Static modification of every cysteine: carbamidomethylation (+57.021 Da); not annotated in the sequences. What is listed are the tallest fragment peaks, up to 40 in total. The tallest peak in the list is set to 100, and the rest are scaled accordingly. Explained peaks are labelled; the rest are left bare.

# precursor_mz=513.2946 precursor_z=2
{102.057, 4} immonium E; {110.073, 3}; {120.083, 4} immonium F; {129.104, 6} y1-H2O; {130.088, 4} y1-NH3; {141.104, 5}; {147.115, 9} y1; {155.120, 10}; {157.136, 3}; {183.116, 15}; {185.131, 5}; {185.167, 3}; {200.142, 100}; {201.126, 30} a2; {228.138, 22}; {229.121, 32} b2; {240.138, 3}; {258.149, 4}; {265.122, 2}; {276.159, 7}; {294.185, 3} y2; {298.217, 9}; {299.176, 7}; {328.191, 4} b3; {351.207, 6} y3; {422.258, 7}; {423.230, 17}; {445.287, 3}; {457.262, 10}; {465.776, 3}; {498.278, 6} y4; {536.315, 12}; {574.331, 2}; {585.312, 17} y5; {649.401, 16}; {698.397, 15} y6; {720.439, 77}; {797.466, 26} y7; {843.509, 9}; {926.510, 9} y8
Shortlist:
#1 VEVISFGFK [secure]
Mods: none; Intensity explained: 33%; Bonds covered: 8 of 8; Measured neutral mass: 1024.575 Da; Order not fixed by the main ion series: none

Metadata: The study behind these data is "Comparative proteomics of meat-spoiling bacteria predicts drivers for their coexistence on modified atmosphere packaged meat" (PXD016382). Experimental condition: material: bacterial cells; medium: meat simulation medium; time: exponential growth phase. Cleavage enzyme: trypsin. Instrument: Q Exactive HF-X; fragmentation: HCD.